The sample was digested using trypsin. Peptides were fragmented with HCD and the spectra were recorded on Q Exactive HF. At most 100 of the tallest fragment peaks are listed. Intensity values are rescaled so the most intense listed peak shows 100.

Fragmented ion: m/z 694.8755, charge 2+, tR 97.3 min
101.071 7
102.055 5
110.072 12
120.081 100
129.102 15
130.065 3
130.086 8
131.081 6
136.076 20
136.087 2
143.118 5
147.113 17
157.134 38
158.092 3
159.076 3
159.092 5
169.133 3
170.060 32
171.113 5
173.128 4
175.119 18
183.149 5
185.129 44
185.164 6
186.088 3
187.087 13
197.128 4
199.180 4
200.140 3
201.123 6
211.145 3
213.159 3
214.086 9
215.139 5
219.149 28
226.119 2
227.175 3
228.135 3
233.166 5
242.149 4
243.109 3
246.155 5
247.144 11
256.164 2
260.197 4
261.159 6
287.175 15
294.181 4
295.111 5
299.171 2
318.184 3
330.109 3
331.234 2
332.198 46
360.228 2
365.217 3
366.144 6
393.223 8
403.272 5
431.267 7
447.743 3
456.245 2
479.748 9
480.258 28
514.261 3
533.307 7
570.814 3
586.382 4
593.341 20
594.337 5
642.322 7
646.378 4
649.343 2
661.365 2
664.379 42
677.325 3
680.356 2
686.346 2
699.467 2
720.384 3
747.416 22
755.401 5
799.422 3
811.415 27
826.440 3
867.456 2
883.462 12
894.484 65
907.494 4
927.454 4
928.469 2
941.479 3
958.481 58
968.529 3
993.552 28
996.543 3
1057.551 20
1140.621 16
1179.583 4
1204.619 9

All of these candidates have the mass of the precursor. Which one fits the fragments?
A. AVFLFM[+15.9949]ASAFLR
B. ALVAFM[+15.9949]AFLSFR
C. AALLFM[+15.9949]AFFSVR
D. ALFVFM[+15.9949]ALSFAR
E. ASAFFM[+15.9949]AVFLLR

Option D.

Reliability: 99%
Interpreted peaks: imm(F) (120.08), y8-CH4SO+ (894.48), y8+ (958.48), b3+ (332.20), b2+ (185.13), y6+ (664.38), a2+ (157.13), y4+ (480.26), internal-FV-CO (219.15), y9-CH4SO+ (993.55), y7+ (811.42), y7-CH4SO+ (747.42), y9+ (1057.55), y5+ (593.34), y1+ (175.12), y10-CH4SO+ (1140.62), internal-FV (247.14), y8++ (479.75), y10+ (1204.62), y3+ (393.22), b4+ (431.27), internal-LF (261.16), internal-LS (201.12), internal-FM[+15.9949] (295.11), a4+ (403.27), internal-LF-CO (233.17), y2+ (246.16), internal-LS-CO (173.13), y8-CH4SO++ (447.74), y1-NH3+ (158.09), internal-LFV (360.23)